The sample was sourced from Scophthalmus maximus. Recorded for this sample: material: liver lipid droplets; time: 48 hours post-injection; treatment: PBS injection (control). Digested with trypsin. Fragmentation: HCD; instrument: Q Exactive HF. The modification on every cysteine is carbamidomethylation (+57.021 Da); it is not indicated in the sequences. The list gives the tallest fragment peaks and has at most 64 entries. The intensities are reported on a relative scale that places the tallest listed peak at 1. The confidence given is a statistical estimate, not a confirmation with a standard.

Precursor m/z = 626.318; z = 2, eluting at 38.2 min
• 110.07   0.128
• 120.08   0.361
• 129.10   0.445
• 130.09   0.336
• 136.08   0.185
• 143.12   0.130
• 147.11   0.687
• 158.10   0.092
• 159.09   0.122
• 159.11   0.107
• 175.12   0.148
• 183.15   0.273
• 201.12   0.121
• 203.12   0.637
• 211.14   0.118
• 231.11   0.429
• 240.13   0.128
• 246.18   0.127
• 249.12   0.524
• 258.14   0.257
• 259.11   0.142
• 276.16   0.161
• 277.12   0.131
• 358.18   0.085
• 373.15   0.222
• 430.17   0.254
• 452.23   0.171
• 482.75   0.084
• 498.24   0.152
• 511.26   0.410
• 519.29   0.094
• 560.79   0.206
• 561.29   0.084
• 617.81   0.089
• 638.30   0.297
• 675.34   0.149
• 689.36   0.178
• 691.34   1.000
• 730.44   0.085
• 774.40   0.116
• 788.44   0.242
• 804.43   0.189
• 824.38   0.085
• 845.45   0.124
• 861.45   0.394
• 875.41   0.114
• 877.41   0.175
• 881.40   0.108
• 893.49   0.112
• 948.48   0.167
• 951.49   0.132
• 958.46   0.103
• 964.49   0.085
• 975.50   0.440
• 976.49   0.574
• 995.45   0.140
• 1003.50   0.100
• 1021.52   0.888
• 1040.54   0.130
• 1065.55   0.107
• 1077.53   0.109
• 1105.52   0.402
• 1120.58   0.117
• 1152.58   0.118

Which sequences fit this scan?
VSNYVDWIQK
Assignment confidence: 0.90
Not ruled out: nothing close

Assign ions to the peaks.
[(129.10, "y1-18"), (130.09, "y1-17"), (136.08, "immonium Y"), (147.11, "y1"), (159.09, "immonium W"), (159.11, "a2"), (258.14, "y2-17"), (617.81, "precursor-17^2"), (689.36, "y5"), (788.44, "y6"), (951.49, "y7"), (1065.55, "y8"), (1077.53, "a9"), (1105.52, "b9"), (1152.58, "y9")]
Likely co-fragmented peptide: EFNGLGDCLVK (2+, m/z 626.31): y2 246.18, b2 277.12, y4 519.29, y6 691.34, y7 804.43, y8 861.45, y9 975.50